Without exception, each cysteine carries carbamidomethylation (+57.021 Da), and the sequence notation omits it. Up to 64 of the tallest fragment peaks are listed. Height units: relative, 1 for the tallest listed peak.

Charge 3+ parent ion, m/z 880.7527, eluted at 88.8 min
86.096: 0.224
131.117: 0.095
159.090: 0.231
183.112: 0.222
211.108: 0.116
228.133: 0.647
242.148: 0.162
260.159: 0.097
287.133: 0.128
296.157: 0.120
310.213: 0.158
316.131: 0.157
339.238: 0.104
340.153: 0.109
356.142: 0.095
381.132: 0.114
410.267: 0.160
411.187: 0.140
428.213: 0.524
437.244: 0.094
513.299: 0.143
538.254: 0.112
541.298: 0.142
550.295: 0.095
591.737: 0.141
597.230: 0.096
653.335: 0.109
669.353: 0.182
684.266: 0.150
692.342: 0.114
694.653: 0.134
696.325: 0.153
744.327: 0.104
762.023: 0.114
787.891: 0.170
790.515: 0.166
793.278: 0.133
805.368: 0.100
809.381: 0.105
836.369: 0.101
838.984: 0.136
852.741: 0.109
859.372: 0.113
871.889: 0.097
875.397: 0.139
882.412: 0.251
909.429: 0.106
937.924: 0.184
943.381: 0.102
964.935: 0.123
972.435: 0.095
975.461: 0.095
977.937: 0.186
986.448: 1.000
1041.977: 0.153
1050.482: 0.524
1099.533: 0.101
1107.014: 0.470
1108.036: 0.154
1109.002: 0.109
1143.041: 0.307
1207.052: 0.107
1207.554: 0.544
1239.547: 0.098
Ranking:
1. LNEAIQPGLVNTDQGWWGSDYVR and a sodium ion in place of a proton (+21.982 Da), position not fixed by the fragments: 40%
2. none of these: 60%
Neutral mass: 2639.236 Da
Peak annotations:
986.448  y17²⁺
228.133  b2
428.213  b4
1050.482  y18²⁺
1107.014  y19²⁺
882.412  y7
159.090  immonium W
86.096  immonium L/I
977.937  y17-NH3²⁺
937.924  y16²⁺
669.353  b6
242.148  IQ internal
696.325  y6
1041.977  y18-NH3²⁺
513.299  a5
541.298  b5
411.187  b4-NH3
211.108  b2-NH3
762.023  y20³⁺
340.153  b3-NH3
1207.052  y21²⁺
909.429  y15²⁺
437.244  y3

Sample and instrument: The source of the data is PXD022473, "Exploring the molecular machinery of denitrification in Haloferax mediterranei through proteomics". The origin of the sample is Haloferax mediterranei ATCC 33500. The sample: strain: R-4 (ATCC 33500); material: membrane fraction (detergent micelles); genotype: wild type; treatment: anaerobic with 50 mM nitrate (denitrifying); time: 6 days anaerobic incubation; medium: 20% salt water with 0.5% yeast extract; extract: Triton X-100 solubilised membrane proteins; method: reversed-phase peptide LC, positive ESI QTOF, Auto MS/MS. The digesting enzyme was trypsin. Precursor fragmentation: CID.